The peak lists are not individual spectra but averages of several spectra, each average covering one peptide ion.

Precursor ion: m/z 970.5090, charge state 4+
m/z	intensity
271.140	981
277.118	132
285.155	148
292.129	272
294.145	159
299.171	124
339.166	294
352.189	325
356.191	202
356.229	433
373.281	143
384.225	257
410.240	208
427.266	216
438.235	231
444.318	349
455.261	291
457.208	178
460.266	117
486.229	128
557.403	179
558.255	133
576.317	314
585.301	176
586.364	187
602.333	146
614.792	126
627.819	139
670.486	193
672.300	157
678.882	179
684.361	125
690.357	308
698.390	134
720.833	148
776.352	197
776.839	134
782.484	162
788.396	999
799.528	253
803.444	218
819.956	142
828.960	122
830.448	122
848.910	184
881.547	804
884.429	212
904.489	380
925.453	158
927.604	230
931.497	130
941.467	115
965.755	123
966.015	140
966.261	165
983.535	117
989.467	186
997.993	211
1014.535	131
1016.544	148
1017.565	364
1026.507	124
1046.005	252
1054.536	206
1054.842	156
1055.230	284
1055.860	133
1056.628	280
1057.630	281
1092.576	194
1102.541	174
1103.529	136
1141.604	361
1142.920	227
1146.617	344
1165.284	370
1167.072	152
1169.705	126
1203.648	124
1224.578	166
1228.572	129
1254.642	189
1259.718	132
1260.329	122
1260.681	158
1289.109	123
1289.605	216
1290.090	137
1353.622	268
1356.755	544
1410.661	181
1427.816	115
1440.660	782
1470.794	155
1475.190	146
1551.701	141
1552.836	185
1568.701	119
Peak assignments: 576.317 is y5; 788.396 is y7 +PD; 925.453 is y8 +H; 1026.507 is y9 +T; 1228.572 is y11 +AM; 614.792 is y11++; 672.300 is y12++ +D; 1440.660 is y13 +P; 720.833 is y13++; 1568.701 is y14 +Q; 848.910 is y15++ +K; 884.429 is y16++ +A; 931.497 is y25+++; 1203.648 is y33+++; 1260.681 is y35+++ +GN; 271.140 is b3 +VGN; 384.225 is b4 +L; 455.261 is b5 +A; 602.333 is b6 +F; 830.448 is b8 +LD; 1356.755 is b13; 678.882 is b13++; 1427.816 is b14 +A; 1551.701 is y14-NH3; 776.352 is y14-NH3++; 989.467 is y18-H2O++; 1046.005 is y19-H2O++; 1102.541 is y20-H2O++; 438.235 is b5-NH3; 585.301 is b6-NH3; 698.390 is b7-NH3; 1259.718 is b24-H2O++; 356.229 is a4; 427.266 is a5; 966.015 is precursor-H2O++++; 966.261 is precursor-NH3++++; 285.155 is internal GNL; 299.171 is internal NLA; 356.191 is internal GNLA
Peptide call: VGNLAFLDVTGRIAQ(+0.98)TLLN(+0.98)LAKQPDAMTHPDGMQIK - tentative; alternatively VGNLAFLDVTGRIAQTLLN(+0.98)LAKQ(+0.98)PDAMTHPDGMQIK - tentative
Source protein: DNA-binding transcriptional dual regulator CRP (crp, P0ACJ8); Location: 132-167; Protein's organism: Escherichia coli

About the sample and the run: Sample origin: Escherichia coli. Fragmentation type: HCD.